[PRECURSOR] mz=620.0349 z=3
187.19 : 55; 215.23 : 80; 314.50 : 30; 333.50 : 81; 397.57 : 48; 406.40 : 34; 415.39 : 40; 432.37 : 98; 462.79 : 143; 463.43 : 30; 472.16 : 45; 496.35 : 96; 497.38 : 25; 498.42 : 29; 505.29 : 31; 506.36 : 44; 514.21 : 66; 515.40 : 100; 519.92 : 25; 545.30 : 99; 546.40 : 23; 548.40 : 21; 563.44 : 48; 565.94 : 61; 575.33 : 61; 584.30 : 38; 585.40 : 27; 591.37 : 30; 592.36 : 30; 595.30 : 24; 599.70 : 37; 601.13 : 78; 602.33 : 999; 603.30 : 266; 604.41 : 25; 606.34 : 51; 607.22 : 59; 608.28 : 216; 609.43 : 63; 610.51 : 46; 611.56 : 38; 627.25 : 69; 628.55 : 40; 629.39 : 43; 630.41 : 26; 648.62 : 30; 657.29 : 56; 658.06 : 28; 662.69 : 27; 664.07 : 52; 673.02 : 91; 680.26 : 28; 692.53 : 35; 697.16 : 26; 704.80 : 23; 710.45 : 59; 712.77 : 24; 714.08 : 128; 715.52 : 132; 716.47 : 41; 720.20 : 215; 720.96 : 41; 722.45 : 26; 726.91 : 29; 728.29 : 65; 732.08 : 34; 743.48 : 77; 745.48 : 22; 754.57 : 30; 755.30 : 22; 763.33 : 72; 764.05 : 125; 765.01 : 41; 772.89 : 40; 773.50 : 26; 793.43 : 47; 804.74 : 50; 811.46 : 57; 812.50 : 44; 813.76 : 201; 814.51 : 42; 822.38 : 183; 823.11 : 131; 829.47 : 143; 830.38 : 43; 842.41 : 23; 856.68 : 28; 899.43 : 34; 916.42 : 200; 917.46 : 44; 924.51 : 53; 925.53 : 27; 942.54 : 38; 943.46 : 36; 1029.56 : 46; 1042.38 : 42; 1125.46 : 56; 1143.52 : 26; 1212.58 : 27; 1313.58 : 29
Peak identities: 187.19 -> a2; 215.23 -> b2; 432.37 -> y4; 462.79 -> b9-H2O²⁺; 496.35 -> b5-H2O; 497.38 -> b5-H2O+i; 514.21 -> b5; 515.40 -> y10²⁺ or b10²⁺; 545.30 -> y5; 546.40 -> y5+i; 602.33 -> y6; 603.30 -> y6+i; 627.25 -> b6; 673.02 -> y13²⁺; 710.45 -> b7-H2O; 714.08 -> b14²⁺; 715.52 -> y7; 716.47 -> y7+i; 722.45 -> y14²⁺; 728.29 -> b7; 813.76 -> y16-H2O²⁺ or y16-NH3²⁺; 822.38 -> y16²⁺; 829.47 -> y8 or b8; 916.42 -> y9; 917.46 -> y9+i; 942.54 -> b9; 1143.52 -> b11
Best candidate: TLVTVLTTLSNIGIVDAK
Est. probability: 99%
Other candidates: none close
Modifications: none | Precursor mass error: +0.3 ppm | Intensity explained: 51% | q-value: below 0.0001 | Protein match: Calponin-homology (CH) domain-containing protein (BEMITA_LOCUS11380, A0A9P0CGX5) | Order taken from the database: T1-L2, V3-T4, T8-L9, S10-N11, V15-K18

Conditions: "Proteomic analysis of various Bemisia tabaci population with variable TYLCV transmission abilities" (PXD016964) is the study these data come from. Sample organism: Bemisia tabaci. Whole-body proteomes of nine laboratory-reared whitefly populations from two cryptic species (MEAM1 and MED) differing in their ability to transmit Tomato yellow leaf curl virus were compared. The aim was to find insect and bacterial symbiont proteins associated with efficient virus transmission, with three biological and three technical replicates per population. Proteins were digested with trypsin. Instrument = LTQ Orbitrap Velos. MS2 resolution: low (0.5 m/z tolerance).